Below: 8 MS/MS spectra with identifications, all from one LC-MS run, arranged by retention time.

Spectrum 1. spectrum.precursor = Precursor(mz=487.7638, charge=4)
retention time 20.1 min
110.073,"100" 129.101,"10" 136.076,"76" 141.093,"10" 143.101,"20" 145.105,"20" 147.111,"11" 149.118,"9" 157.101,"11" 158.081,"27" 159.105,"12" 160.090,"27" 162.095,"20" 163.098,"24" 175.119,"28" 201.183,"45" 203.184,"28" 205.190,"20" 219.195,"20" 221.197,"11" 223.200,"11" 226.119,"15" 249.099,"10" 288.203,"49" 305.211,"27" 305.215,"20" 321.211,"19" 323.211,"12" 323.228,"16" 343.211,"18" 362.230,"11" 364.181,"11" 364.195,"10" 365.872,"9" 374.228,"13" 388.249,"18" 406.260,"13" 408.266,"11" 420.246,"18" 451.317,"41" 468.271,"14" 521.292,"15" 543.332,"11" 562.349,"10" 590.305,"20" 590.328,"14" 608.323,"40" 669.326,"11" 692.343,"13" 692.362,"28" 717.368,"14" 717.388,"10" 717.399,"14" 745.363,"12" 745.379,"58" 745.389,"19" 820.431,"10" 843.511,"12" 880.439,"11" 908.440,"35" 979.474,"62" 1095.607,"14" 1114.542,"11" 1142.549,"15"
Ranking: {"[iTRAQ8plex]-DTSHYAYLNQK[iTRAQ8plex]": "99%"}
Chemical formula: C73[13C]14H134N22[15N]2O26; From protein: Unconventional myosin-Ia (MYO1A, A0ABI7Y613)
Identified fragments:
110.073,"100"[imm(H)] 129.101,"10"[n/a] 136.076,"76"[imm(Y)] 141.093,"10"[n/a] 143.101,"20"[n/a] 145.105,"20"[n/a] 147.111,"11"[n/a] 149.118,"9"[n/a] 157.101,"11"[n/a] 158.081,"27"[n/a] 159.105,"12"[n/a] 160.090,"27"[n/a] 162.095,"20"[n/a] 163.098,"24"[n/a] 175.119,"28"[n/a] 201.183,"45"[n/a] 203.184,"28"[n/a] 205.190,"20"[n/a] 219.195,"20"[n/a] 221.197,"11"[n/a] 223.200,"11"[n/a] 226.119,"15"[n/a] 249.099,"10"[n/a] 288.203,"49"[n/a] 305.211,"27"[n/a] 305.215,"20"[intact tag] 321.211,"19"[n/a] 323.211,"12"[n/a] 323.228,"16"[n/a] 343.211,"18"[n/a] 362.230,"11"[n/a] 364.181,"11"[b4-18^2+] 364.195,"10"[n/a] 365.872,"9"[n/a] 374.228,"13"[n/a] 388.249,"18"[n/a] 406.260,"13"[n/a] 408.266,"11"[n/a] 420.246,"18"[b1] 451.317,"41"[y1] 468.271,"14"[n/a] 521.292,"15"[b2] 543.332,"11"[n/a] 562.349,"10"[y2-17] 590.305,"20"[b3-18] 590.328,"14"[n/a] 608.323,"40"[b3] 669.326,"11"[n/a] 692.343,"13"[n/a] 692.362,"28"[n/a] 717.368,"14"[n/a] 717.388,"10"[a4] 717.399,"14"[n/a] 745.363,"12"[n/a] 745.379,"58"[b4] 745.389,"19"[n/a] 820.431,"10"[n/a] 843.511,"12"[n/a] 880.439,"11"[n/a] 908.440,"35"[b5] 979.474,"62"[b6] 1095.607,"14"[n/a] 1114.542,"11"[n/a] 1142.549,"15"[b7]

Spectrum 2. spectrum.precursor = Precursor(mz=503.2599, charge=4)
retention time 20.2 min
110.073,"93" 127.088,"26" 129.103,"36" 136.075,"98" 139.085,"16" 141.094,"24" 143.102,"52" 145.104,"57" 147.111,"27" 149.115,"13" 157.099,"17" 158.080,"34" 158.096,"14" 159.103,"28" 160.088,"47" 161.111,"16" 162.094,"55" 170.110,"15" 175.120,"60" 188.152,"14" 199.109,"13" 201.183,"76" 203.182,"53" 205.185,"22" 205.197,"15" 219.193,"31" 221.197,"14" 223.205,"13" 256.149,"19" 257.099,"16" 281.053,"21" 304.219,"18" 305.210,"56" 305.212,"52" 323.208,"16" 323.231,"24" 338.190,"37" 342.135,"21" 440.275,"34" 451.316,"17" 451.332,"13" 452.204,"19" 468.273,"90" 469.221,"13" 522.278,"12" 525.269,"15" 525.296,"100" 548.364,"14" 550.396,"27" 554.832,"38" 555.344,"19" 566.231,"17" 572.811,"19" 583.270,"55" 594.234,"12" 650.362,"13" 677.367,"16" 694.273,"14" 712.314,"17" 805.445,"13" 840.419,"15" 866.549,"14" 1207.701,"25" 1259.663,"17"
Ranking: {"[iTRAQ8plex]-YGPEDK[iTRAQ8plex]ENMYR": "99%"}
Chemical formula: C74[13C]14H136N22[15N]2O27S; From protein: bis(5'-adenosyl)-triphosphatase (ENPP4, A0ABI7XPS6)
Identified fragments:
110.073,"93"[n/a] 127.088,"26"[n/a] 129.103,"36"[n/a] 136.075,"98"[imm(Y)] 139.085,"16"[n/a] 141.094,"24"[n/a] 143.102,"52"[n/a] 145.104,"57"[n/a] 147.111,"27"[n/a] 149.115,"13"[n/a] 157.099,"17"[n/a] 158.080,"34"[n/a] 158.096,"14"[y1-17] 159.103,"28"[n/a] 160.088,"47"[n/a] 161.111,"16"[n/a] 162.094,"55"[n/a] 170.110,"15"[n/a] 175.120,"60"[y1] 188.152,"14"[n/a] 199.109,"13"[n/a] 201.183,"76"[n/a] 203.182,"53"[n/a] 205.185,"22"[n/a] 205.197,"15"[n/a] 219.193,"31"[n/a] 221.197,"14"[n/a] 223.205,"13"[n/a] 256.149,"19"[n/a] 257.099,"16"[n/a] 281.053,"21"[n/a] 304.219,"18"[n/a] 305.210,"56"[n/a] 305.212,"52"[intact tag] 323.208,"16"[n/a] 323.231,"24"[n/a] 338.190,"37"[n/a] 342.135,"21"[n/a] 440.275,"34"[a1] 451.316,"17"[n/a] 451.332,"13"[n/a] 452.204,"19"[y3-17] 468.273,"90"[b1] 469.221,"13"[y3] 522.278,"12"[n/a] 525.269,"15"[n/a] 525.296,"100"[b2] 548.364,"14"[n/a] 550.396,"27"[n/a] 554.832,"38"[n/a] 555.344,"19"[n/a] 566.231,"17"[y4-17] 572.811,"19"[y6^2+] 583.270,"55"[y4] 594.234,"12"[n/a] 650.362,"13"[n/a] 677.367,"16"[n/a] 694.273,"14"[n/a] 712.314,"17"[y5] 805.445,"13"[n/a] 840.419,"15"[n/a] 866.549,"14"[n/a] 1207.701,"25"[n/a] 1259.663,"17"[n/a]

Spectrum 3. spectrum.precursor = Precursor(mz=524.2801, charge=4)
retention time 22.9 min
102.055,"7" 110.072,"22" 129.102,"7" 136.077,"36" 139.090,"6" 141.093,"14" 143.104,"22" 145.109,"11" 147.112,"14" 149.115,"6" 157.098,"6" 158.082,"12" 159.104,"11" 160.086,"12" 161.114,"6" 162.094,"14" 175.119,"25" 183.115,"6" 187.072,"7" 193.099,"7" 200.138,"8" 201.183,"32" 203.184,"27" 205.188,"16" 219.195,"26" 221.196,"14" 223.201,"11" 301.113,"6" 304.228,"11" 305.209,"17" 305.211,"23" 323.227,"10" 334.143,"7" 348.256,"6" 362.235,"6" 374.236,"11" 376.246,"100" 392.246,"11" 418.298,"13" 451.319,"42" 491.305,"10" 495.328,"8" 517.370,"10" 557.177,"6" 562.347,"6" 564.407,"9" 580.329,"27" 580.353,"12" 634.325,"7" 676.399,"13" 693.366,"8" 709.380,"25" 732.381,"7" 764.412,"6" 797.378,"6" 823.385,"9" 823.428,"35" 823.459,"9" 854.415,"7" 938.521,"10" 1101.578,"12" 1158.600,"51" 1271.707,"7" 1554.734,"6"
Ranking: {"[iTRAQ8plex]-AFGENIGYSEK[iTRAQ8plex]DR": "99%"}
Chemical formula: C78[13C]14H144N24[15N]2O29; From protein: Sodium/potassium-transporting ATPase subunit beta (ATP1B1, A0ABI7W9M3)
Identified fragments:
102.055,"7"[imm(E)] 110.072,"22"[n/a] 129.102,"7"[n/a] 136.077,"36"[imm(Y)] 139.090,"6"[n/a] 141.093,"14"[n/a] 143.104,"22"[n/a] 145.109,"11"[n/a] 147.112,"14"[n/a] 149.115,"6"[n/a] 157.098,"6"[n/a] 158.082,"12"[n/a] 159.104,"11"[n/a] 160.086,"12"[n/a] 161.114,"6"[n/a] 162.094,"14"[n/a] 175.119,"25"[y1] 183.115,"6"[n/a] 187.072,"7"[n/a] 193.099,"7"[n/a] 200.138,"8"[n/a] 201.183,"32"[n/a] 203.184,"27"[n/a] 205.188,"16"[n/a] 219.195,"26"[n/a] 221.196,"14"[n/a] 223.201,"11"[n/a] 301.113,"6"[internal-GEN] 304.228,"11"[n/a] 305.209,"17"[n/a] 305.211,"23"[intact tag] 323.227,"10"[n/a] 334.143,"7"[n/a] 348.256,"6"[a1] 362.235,"6"[n/a] 374.236,"11"[n/a] 376.246,"100"[b1] 392.246,"11"[n/a] 418.298,"13"[n/a] 451.319,"42"[n/a] 491.305,"10"[n/a] 495.328,"8"[a2] 517.370,"10"[n/a] 557.177,"6"[n/a] 562.347,"6"[n/a] 564.407,"9"[n/a] 580.329,"27"[b3] 580.353,"12"[n/a] 634.325,"7"[n/a] 676.399,"13"[n/a] 693.366,"8"[y9^2+] 709.380,"25"[b4] 732.381,"7"[n/a] 764.412,"6"[n/a] 797.378,"6"[n/a] 823.385,"9"[n/a] 823.428,"35"[b5] 823.459,"9"[n/a] 854.415,"7"[n/a] 938.521,"10"[y5] 1101.578,"12"[y6] 1158.600,"51"[y7] 1271.707,"7"[y8] 1554.734,"6"[n/a]

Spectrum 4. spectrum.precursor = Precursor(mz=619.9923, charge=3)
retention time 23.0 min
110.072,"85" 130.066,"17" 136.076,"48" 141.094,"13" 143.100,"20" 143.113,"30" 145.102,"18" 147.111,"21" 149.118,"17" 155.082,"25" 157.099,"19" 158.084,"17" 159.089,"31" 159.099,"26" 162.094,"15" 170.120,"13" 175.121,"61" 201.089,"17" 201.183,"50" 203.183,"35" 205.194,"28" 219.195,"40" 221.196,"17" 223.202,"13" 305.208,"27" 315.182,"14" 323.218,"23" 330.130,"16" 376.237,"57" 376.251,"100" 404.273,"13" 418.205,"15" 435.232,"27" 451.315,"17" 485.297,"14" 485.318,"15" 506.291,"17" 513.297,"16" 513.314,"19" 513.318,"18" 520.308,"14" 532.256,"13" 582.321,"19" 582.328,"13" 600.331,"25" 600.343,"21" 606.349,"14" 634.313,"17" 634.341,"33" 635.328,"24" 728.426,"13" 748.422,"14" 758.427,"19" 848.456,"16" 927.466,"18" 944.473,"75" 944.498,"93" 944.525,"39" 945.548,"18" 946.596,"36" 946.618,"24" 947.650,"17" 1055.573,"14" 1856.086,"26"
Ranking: {"[iTRAQ8plex]-AHSWQPGIQNPYR": "99%"}
Chemical formula: C77[13C]7H124N25[15N]O22; From protein: EH domain binding protein 1 like 1 (EHBP1L1, A0ABI8ALH6)
Identified fragments:
110.072,"85"[imm(H)] 130.066,"17"[n/a] 136.076,"48"[imm(Y)] 141.094,"13"[n/a] 143.100,"20"[n/a] 143.113,"30"[n/a] 145.102,"18"[n/a] 147.111,"21"[n/a] 149.118,"17"[n/a] 155.082,"25"[n/a] 157.099,"19"[n/a] 158.084,"17"[n/a] 159.089,"31"[imm(W)] 159.099,"26"[n/a] 162.094,"15"[n/a] 170.120,"13"[n/a] 175.121,"61"[y1] 201.089,"17"[n/a] 201.183,"50"[n/a] 203.183,"35"[n/a] 205.194,"28"[n/a] 219.195,"40"[n/a] 221.196,"17"[n/a] 223.202,"13"[n/a] 305.208,"27"[n/a] 315.182,"14"[n/a] 323.218,"23"[n/a] 330.130,"16"[n/a] 376.237,"57"[n/a] 376.251,"100"[b1] 404.273,"13"[n/a] 418.205,"15"[y3-17] 435.232,"27"[y3] 451.315,"17"[n/a] 485.297,"14"[n/a] 485.318,"15"[a2] 506.291,"17"[n/a] 513.297,"16"[n/a] 513.314,"19"[b2] 513.318,"18"[n/a] 520.308,"14"[n/a] 532.256,"13"[y4-17] 582.321,"19"[b8-18^2+] 582.328,"13"[b3-18] 600.331,"25"[n/a] 600.343,"21"[b3] 606.349,"14"[n/a] 634.313,"17"[n/a] 634.341,"33"[n/a] 635.328,"24"[n/a] 728.426,"13"[n/a] 748.422,"14"[n/a] 758.427,"19"[n/a] 848.456,"16"[n/a] 927.466,"18"[y8-17] 944.473,"75"[n/a] 944.498,"93"[y8] 944.525,"39"[n/a] 945.548,"18"[n/a] 946.596,"36"[n/a] 946.618,"24"[n/a] 947.650,"17"[n/a] 1055.573,"14"[n/a] 1856.086,"26"[n/a]

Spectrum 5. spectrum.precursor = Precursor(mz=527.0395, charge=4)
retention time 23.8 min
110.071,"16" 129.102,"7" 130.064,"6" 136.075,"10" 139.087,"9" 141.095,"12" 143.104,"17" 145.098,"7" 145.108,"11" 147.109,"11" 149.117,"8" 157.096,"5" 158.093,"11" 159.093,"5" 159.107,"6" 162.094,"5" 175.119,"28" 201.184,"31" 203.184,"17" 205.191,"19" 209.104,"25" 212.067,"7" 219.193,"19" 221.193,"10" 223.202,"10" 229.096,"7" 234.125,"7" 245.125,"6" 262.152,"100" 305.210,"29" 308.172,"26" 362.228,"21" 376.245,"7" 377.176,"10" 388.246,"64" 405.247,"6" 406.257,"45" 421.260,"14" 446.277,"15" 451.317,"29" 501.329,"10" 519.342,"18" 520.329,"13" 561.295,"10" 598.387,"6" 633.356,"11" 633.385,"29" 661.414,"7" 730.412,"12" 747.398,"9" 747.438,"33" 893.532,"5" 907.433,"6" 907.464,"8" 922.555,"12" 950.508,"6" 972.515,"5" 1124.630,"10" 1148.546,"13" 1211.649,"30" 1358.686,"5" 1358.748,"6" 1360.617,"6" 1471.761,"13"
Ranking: {"[iTRAQ8plex]-TINNFSSDIK[iTRAQ8plex]DSR": "99%"}
Chemical formula: C76[13C]14H149N25[15N]2O30; From protein: Plastin 1 (PLS1, A0ABI7YV17)
Identified fragments:
110.071,"16"[n/a] 129.102,"7"[n/a] 130.064,"6"[n/a] 136.075,"10"[n/a] 139.087,"9"[n/a] 141.095,"12"[n/a] 143.104,"17"[n/a] 145.098,"7"[n/a] 145.108,"11"[n/a] 147.109,"11"[n/a] 149.117,"8"[n/a] 157.096,"5"[n/a] 158.093,"11"[y1-17] 159.093,"5"[n/a] 159.107,"6"[n/a] 162.094,"5"[n/a] 175.119,"28"[y1] 201.184,"31"[n/a] 203.184,"17"[n/a] 205.191,"19"[n/a] 209.104,"25"[n/a] 212.067,"7"[n/a] 219.193,"19"[n/a] 221.193,"10"[n/a] 223.202,"10"[n/a] 229.096,"7"[n/a] 234.125,"7"[n/a] 245.125,"6"[y2-17] 262.152,"100"[y2] 305.210,"29"[intact tag] 308.172,"26"[n/a] 362.228,"21"[n/a] 376.245,"7"[n/a] 377.176,"10"[y3] 388.246,"64"[n/a] 405.247,"6"[y4^2+] 406.257,"45"[b1] 421.260,"14"[n/a] 446.277,"15"[n/a] 451.317,"29"[n/a] 501.329,"10"[b2-18] 519.342,"18"[b2] 520.329,"13"[n/a] 561.295,"10"[n/a] 598.387,"6"[n/a] 633.356,"11"[n/a] 633.385,"29"[b3] 661.414,"7"[internal-DIK[iTRAQ8plex]] 730.412,"12"[b4-17] 747.398,"9"[n/a] 747.438,"33"[b4] 893.532,"5"[n/a] 907.433,"6"[n/a] 907.464,"8"[n/a] 922.555,"12"[y5] 950.508,"6"[n/a] 972.515,"5"[n/a] 1124.630,"10"[y7] 1148.546,"13"[n/a] 1211.649,"30"[y8] 1358.686,"5"[n/a] 1358.748,"6"[y9] 1360.617,"6"[n/a] 1471.761,"13"[n/a]

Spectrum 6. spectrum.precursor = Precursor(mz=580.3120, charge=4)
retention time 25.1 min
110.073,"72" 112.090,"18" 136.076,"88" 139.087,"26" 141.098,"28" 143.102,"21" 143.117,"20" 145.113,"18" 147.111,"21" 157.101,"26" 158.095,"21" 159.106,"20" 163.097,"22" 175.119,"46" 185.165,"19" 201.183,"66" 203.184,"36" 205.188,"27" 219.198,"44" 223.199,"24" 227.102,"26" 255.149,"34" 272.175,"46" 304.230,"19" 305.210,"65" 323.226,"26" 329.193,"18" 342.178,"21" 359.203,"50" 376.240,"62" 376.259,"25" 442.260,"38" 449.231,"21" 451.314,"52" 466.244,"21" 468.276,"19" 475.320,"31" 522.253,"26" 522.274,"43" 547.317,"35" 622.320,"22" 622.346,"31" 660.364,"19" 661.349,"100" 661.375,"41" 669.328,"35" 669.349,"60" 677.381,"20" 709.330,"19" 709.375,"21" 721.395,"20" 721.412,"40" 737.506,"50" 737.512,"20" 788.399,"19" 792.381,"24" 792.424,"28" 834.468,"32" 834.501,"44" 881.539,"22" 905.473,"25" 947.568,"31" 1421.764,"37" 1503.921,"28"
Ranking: {"[iTRAQ8plex]-K[iTRAQ8plex]PEEVDDEVFYSPR": "90%"}
Chemical formula: C90[13C]14H160N24[15N]2O33; From protein: Ornithine transcarbamylase, mitochondrial (OTC, A0ABI7VW65)
Identified fragments:
110.073,"72"[n/a] 112.090,"18"[n/a] 136.076,"88"[imm(Y)] 139.087,"26"[n/a] 141.098,"28"[n/a] 143.102,"21"[n/a] 143.117,"20"[n/a] 145.113,"18"[n/a] 147.111,"21"[n/a] 157.101,"26"[n/a] 158.095,"21"[y1-17] 159.106,"20"[n/a] 163.097,"22"[n/a] 175.119,"46"[y1] 185.165,"19"[n/a] 201.183,"66"[n/a] 203.184,"36"[n/a] 205.188,"27"[n/a] 219.198,"44"[n/a] 223.199,"24"[n/a] 227.102,"26"[n/a] 255.149,"34"[y2-17] 272.175,"46"[y2] 304.230,"19"[n/a] 305.210,"65"[intact tag] 323.226,"26"[n/a] 329.193,"18"[n/a] 342.178,"21"[y3-17] 359.203,"50"[y3] 376.240,"62"[n/a] 376.259,"25"[n/a] 442.260,"38"[n/a] 449.231,"21"[y7^2+] 451.314,"52"[n/a] 466.244,"21"[n/a] 468.276,"19"[n/a] 475.320,"31"[n/a] 522.253,"26"[n/a] 522.274,"43"[y4] 547.317,"35"[n/a] 622.320,"22"[n/a] 622.346,"31"[n/a] 660.364,"19"[n/a] 661.349,"100"[n/a] 661.375,"41"[n/a] 669.328,"35"[y5] 669.349,"60"[n/a] 677.381,"20"[n/a] 709.330,"19"[n/a] 709.375,"21"[n/a] 721.395,"20"[n/a] 721.412,"40"[n/a] 737.506,"50"[n/a] 737.512,"20"[b1] 788.399,"19"[n/a] 792.381,"24"[n/a] 792.424,"28"[n/a] 834.468,"32"[n/a] 834.501,"44"[n/a] 881.539,"22"[n/a] 905.473,"25"[n/a] 947.568,"31"[n/a] 1421.764,"37"[b7] 1503.921,"28"[n/a]

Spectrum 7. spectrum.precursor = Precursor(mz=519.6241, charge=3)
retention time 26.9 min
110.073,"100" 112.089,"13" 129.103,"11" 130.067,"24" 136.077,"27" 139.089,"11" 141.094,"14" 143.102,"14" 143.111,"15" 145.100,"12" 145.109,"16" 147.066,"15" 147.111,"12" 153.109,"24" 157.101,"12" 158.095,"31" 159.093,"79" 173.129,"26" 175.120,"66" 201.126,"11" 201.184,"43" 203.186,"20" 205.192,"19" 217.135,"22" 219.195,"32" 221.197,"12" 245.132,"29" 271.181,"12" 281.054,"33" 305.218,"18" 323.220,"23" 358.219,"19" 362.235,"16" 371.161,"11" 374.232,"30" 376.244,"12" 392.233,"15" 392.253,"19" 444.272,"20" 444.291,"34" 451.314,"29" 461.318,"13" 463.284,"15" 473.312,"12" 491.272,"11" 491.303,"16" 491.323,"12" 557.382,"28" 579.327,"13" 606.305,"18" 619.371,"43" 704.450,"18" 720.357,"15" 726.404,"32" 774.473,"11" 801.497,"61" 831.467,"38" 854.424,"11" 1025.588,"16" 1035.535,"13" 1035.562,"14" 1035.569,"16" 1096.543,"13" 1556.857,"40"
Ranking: {"[iTRAQ8plex]-RPTGDFGFSLR": "90%"}
Chemical formula: C63[13C]7H109N20[15N]O19; From protein: Myosin XVIIIA (MYO18A, A0ABI8AKE7)
Identified fragments:
110.073,"100"[n/a] 112.089,"13"[n/a] 129.103,"11"[n/a] 130.067,"24"[n/a] 136.077,"27"[n/a] 139.089,"11"[n/a] 141.094,"14"[n/a] 143.102,"14"[n/a] 143.111,"15"[n/a] 145.100,"12"[n/a] 145.109,"16"[n/a] 147.066,"15"[n/a] 147.111,"12"[n/a] 153.109,"24"[n/a] 157.101,"12"[n/a] 158.095,"31"[y1-17] 159.093,"79"[n/a] 173.129,"26"[n/a] 175.120,"66"[y1] 201.126,"11"[n/a] 201.184,"43"[n/a] 203.186,"20"[n/a] 205.192,"19"[n/a] 217.135,"22"[n/a] 219.195,"32"[n/a] 221.197,"12"[n/a] 245.132,"29"[n/a] 271.181,"12"[y2-17] 281.054,"33"[n/a] 305.218,"18"[n/a] 323.220,"23"[n/a] 358.219,"19"[n/a] 362.235,"16"[n/a] 371.161,"11"[n/a] 374.232,"30"[n/a] 376.244,"12"[n/a] 392.233,"15"[n/a] 392.253,"19"[n/a] 444.272,"20"[n/a] 444.291,"34"[n/a] 451.314,"29"[n/a] 461.318,"13"[b1] 463.284,"15"[n/a] 473.312,"12"[n/a] 491.272,"11"[n/a] 491.303,"16"[n/a] 491.323,"12"[n/a] 557.382,"28"[n/a] 579.327,"13"[y5] 606.305,"18"[n/a] 619.371,"43"[n/a] 704.450,"18"[n/a] 720.357,"15"[n/a] 726.404,"32"[y6] 774.473,"11"[n/a] 801.497,"61"[n/a] 831.467,"38"[b5] 854.424,"11"[n/a] 1025.588,"16"[n/a] 1035.535,"13"[n/a] 1035.562,"14"[b7] 1035.569,"16"[n/a] 1096.543,"13"[y10] 1556.857,"40"[precursor]

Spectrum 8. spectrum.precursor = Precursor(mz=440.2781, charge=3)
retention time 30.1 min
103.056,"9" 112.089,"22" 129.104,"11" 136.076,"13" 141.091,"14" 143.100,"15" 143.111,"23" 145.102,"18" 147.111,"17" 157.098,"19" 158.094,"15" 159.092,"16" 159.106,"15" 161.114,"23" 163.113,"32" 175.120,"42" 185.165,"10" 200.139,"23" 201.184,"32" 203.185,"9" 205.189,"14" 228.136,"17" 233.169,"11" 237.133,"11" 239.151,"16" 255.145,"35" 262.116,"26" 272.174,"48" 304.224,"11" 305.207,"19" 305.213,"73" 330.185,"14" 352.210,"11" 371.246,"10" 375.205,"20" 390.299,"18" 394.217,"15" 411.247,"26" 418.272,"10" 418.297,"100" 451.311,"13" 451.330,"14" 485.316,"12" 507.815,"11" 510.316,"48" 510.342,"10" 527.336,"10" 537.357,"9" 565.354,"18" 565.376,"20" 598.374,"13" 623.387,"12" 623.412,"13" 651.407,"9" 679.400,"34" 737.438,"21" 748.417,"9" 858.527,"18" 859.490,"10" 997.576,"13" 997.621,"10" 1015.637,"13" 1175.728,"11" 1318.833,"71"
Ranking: {"[iTRAQ8plex]-LFNIVRPR": "99%"}
Chemical formula: C54[13C]7H103N18[15N]O13; From protein: 5'-3' exoribonuclease (XRN2, A0ABI7VXA7)
Identified fragments:
103.056,"9"[n/a] 112.089,"22"[n/a] 129.104,"11"[n/a] 136.076,"13"[n/a] 141.091,"14"[n/a] 143.100,"15"[n/a] 143.111,"23"[n/a] 145.102,"18"[n/a] 147.111,"17"[n/a] 157.098,"19"[n/a] 158.094,"15"[y1-17] 159.092,"16"[n/a] 159.106,"15"[n/a] 161.114,"23"[n/a] 163.113,"32"[n/a] 175.120,"42"[y1] 185.165,"10"[n/a] 200.139,"23"[n/a] 201.184,"32"[n/a] 203.185,"9"[n/a] 205.189,"14"[n/a] 228.136,"17"[n/a] 233.169,"11"[n/a] 237.133,"11"[n/a] 239.151,"16"[n/a] 255.145,"35"[y2-17] 262.116,"26"[n/a] 272.174,"48"[y2] 304.224,"11"[n/a] 305.207,"19"[n/a] 305.213,"73"[intact tag] 330.185,"14"[n/a] 352.210,"11"[n/a] 371.246,"10"[n/a] 375.205,"20"[internal-FNI] 390.299,"18"[a1] 394.217,"15"[n/a] 411.247,"26"[y3-17] 418.272,"10"[n/a] 418.297,"100"[b1] 451.311,"13"[n/a] 451.330,"14"[n/a] 485.316,"12"[n/a] 507.815,"11"[n/a] 510.316,"48"[y4-17] 510.342,"10"[n/a] 527.336,"10"[y4] 537.357,"9"[n/a] 565.354,"18"[n/a] 565.376,"20"[b2] 598.374,"13"[n/a] 623.387,"12"[y5-17] 623.412,"13"[n/a] 651.407,"9"[a3] 679.400,"34"[b3] 737.438,"21"[y6-17] 748.417,"9"[n/a] 858.527,"18"[n/a] 859.490,"10"[n/a] 997.576,"13"[n/a] 997.621,"10"[n/a] 1015.637,"13"[n/a] 1175.728,"11"[n/a] 1318.833,"71"[precursor]

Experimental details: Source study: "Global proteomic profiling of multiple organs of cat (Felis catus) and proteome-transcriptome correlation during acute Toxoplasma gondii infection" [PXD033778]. The material is from Felis catus. The sample: time: 7 days post-infection. Peptides were produced with trypsin as the protease. What were the spectra measured on? TripleTOF 5600.